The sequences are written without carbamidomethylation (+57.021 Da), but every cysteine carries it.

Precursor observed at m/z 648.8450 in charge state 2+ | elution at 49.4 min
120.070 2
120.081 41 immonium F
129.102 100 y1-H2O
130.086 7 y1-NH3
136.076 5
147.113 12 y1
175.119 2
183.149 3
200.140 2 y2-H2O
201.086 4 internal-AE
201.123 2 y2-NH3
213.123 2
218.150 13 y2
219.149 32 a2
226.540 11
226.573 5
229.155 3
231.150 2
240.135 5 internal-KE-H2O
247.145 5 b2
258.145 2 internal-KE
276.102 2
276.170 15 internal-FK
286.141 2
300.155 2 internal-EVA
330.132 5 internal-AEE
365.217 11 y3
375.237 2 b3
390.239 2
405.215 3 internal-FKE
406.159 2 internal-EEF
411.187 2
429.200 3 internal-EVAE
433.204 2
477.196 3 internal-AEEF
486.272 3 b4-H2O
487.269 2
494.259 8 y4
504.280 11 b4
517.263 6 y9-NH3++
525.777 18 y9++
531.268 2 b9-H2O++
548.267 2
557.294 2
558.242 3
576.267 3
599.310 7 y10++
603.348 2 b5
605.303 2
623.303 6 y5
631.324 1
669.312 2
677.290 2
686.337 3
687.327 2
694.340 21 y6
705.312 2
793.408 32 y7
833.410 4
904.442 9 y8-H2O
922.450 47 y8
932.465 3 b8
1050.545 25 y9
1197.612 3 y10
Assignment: VFKEVAEEFAK
Assignment confidence: 0.99
Molecular formula: C61H93N13O18
Calculated mass: 1295.6762 Da
Neutral mass: 1295.675 Da
Order taken from the database: none

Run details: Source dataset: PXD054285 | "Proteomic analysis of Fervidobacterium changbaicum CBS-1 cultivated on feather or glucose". The sample analysed here came from Fervidobacterium changbaicum. Sample conditions: strain: CBS-1; genome: CP026721. Digestion protease: trypsin. Instrument = Orbitrap Exploris 480.